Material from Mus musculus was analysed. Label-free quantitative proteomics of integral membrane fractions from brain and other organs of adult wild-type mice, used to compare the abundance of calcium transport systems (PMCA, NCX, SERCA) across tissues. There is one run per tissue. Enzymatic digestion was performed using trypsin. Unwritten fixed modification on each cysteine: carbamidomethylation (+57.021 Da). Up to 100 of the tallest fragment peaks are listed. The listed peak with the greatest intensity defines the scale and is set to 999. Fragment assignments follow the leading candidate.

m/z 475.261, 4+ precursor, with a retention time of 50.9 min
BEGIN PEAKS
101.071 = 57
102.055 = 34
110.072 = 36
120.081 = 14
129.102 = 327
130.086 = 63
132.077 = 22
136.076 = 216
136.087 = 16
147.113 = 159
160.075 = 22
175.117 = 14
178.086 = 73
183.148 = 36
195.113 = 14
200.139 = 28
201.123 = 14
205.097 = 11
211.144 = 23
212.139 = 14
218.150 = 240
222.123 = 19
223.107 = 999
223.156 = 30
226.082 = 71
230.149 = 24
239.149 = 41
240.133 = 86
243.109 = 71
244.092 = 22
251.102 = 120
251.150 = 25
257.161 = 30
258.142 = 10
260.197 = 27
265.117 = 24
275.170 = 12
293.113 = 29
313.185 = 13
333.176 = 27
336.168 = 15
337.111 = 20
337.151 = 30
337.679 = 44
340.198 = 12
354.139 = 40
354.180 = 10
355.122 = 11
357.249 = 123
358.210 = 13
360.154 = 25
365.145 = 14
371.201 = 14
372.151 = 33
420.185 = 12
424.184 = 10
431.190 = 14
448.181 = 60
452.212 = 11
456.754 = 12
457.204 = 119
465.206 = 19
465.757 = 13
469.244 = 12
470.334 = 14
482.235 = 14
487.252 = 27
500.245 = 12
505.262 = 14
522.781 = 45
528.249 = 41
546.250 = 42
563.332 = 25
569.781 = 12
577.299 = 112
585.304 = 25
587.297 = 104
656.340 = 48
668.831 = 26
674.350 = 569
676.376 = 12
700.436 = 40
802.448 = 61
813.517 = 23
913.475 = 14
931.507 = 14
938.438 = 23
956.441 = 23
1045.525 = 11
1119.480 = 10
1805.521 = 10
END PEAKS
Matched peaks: {"Imm-Q": 101.071, "Imm-E": 102.055, "y_1-H2O": 129.102, "y_1-NH3": 130.086, "y_1": 147.113, "b_2-H2O": 212.139, "b_2": 230.149, "y_2": 260.197, "b_3-H2O": 340.198, "y_3": 357.249, "b_3": 358.210, "b_4-H2O": 469.244, "y_4": 470.334, "b_4": 487.252}
Assignment: TKQEPEAEKASQTIPLK (90%)
PTMs: none | Molecular formula: C82H140N22O29 | Theoretical neutral mass: 1897.0157 Da | Matched intensity: 17% | Bond coverage: 7 of 16 | Organism: Mus musculus | Neutral mass: 1897.015 Da | Residues the ladder does not order: T1-K2, P5-T13
Another precursor seems to contribute: SYENQKPPFDAK (3+, m/z 475.23): y_2 218.150, b_2 251.102, y_3 333.176, y_5 577.299, y_6 674.350, y_7 802.448